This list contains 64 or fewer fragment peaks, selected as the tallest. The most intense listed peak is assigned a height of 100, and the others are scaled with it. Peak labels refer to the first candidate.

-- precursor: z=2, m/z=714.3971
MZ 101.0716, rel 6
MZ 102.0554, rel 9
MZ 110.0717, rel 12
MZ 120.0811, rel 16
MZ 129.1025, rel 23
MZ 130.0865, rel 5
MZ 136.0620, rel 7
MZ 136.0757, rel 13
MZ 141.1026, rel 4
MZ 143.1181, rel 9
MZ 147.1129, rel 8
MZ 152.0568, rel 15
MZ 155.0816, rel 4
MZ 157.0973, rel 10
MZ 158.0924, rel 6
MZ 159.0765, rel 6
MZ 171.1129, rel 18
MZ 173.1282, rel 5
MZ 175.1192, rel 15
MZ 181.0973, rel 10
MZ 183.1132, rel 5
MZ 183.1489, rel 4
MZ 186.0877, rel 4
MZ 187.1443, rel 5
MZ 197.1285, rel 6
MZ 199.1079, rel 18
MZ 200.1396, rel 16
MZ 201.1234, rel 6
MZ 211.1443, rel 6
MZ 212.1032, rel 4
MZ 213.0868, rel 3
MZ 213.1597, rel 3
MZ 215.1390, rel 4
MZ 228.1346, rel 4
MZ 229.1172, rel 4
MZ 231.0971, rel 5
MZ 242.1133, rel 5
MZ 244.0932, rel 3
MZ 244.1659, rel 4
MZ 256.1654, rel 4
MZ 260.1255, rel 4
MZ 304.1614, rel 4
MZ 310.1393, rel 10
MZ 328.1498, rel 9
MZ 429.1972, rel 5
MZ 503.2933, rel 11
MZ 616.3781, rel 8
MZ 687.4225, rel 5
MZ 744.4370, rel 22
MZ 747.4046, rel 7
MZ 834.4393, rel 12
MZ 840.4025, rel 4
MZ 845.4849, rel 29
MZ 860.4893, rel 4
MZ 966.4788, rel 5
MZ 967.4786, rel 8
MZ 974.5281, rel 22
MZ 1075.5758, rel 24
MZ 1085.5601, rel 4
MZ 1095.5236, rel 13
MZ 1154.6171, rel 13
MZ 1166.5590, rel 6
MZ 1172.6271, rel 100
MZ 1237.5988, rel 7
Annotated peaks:
y1 +R 175.1192
y4 +TLN 503.2933
y5 +L 616.3781
y6 +A 687.4225
y7 +G 744.4370
y8 +T 845.4849
y9 +E 974.5281
y10 +T 1075.5758
y11 +P 1172.6271
b2 +VG 157.0973
b3 +V 256.1654
y1-NH3 158.0924
y11-H2O 1154.6171
a2 129.1025
TG internal 159.0765
PT-CO internal 171.1129
PT-H2O internal 181.0973
LT-CO internal 187.1443
VP internal 197.1285
PT internal 199.1079
LN-CO internal 200.1396
TE-H2O internal 213.0868
LT internal 215.1390
LN internal 228.1346
TE internal 231.0971
PTE-H2O internal 310.1393
PTE internal 328.1498
PTET internal 429.1972
E immonium 102.0554
Peptide call: VGVPTETGALTLNR (99%)
Measured neutral mass: 1426.780 Da | Residues whose order the peaks leave open: V1-G2, T11-N13

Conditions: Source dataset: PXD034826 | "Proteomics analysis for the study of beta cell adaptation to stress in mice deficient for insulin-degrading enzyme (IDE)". The sample derives from Mus musculus. Proteolytic enzyme: trypsin. Instrument: timsTOF. Charge deconvolution was applied to those fragments whose charge was readable.